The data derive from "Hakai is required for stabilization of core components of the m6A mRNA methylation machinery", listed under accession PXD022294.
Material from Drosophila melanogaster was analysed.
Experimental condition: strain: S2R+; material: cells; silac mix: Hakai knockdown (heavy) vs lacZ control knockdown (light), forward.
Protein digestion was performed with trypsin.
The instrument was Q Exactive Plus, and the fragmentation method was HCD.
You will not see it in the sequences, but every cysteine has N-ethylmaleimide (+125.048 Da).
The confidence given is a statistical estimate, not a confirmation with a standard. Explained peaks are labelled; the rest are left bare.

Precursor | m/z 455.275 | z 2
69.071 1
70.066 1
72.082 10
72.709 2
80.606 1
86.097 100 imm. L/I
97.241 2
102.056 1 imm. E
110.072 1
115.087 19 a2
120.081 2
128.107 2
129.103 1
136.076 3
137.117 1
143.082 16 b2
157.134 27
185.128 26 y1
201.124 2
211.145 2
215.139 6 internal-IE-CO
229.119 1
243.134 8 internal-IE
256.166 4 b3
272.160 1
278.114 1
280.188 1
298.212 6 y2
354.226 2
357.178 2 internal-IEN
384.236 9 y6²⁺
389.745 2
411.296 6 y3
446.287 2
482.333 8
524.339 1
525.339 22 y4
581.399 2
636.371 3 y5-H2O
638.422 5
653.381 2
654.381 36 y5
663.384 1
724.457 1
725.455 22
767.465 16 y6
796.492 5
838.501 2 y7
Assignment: AAIENILR[Label:13C(6)15N(4)]
Confidence: near certain
Could also be: none
Mods: a heavy SILAC label on R8
Molecular formula: C33[13C]6H70N8[15N]4O12
Monoisotopic mass: 908.5319 Da
Share of listed intensity explained: 71%
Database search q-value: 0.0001